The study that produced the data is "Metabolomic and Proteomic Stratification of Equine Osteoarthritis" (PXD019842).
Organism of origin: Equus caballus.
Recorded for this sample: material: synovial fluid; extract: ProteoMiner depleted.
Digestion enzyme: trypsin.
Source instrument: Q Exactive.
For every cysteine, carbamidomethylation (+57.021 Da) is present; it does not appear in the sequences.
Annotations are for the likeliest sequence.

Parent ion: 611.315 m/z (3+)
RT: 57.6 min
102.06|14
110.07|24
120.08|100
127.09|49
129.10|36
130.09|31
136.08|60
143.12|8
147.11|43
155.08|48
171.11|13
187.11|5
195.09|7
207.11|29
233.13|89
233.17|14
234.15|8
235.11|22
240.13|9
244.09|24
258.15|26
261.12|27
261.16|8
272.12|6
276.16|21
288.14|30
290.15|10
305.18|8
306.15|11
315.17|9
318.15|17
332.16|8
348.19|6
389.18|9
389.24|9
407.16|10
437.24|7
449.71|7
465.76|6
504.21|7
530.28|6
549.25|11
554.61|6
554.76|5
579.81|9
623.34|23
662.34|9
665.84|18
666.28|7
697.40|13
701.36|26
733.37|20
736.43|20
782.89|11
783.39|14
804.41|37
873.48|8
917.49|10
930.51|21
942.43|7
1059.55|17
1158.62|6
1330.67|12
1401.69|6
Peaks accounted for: 147.11 -> y1, 276.16 -> y2, 389.24 -> y3, 623.34 -> y5, 736.43 -> y6, 873.48 -> y7, 437.24 -> y7^2, 930.51 -> y8, 465.76 -> y8^2, 1059.55 -> y9, 530.28 -> y9^2, 1158.62 -> y10, 579.81 -> y10^2, 1330.67 -> y12, 665.84 -> y12^2, 1401.69 -> y13, 701.36 -> y13^2, 782.89 -> y14^2, 554.61 -> y15^3, 171.11 -> b2, 129.10 -> y1-H2O, 130.09 -> y1-NH3, 258.15 -> y2-H2O, 143.12 -> a2, 127.09 -> GP-CO internal, 155.08 -> GP internal, 195.09 -> GH internal, 207.11 -> YA-CO internal, 233.13 -> PY-CO internal, 233.17 -> FL-CO internal, 235.11 -> YA internal, 244.09 -> AGD internal, 261.12 -> PY internal, 261.16 -> FL internal, 272.12 -> GDV internal, 318.15 -> GPY internal, 332.16 -> PYA internal, 348.19 -> LSF internal, 389.18 -> GPYA internal, 407.16 -> YAGD internal, 504.21 -> PYAGD internal, 102.06 -> immonium E, 110.07 -> immonium H, 120.08 -> immonium F, 136.08 -> immonium Y, 783.39 -> y14^2 isotope
Likeliest peptide: LGPYAGDVEGHLSFLEK (confidence 99%)
Modifications: none; Elemental formula: C84H126N20O26; Monoisotopic mass: 1830.9152 Da; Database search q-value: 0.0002; Measured neutral mass: 1830.923 Da; Residues the ladder does not order: L1-G2, G6-D7, S13-F14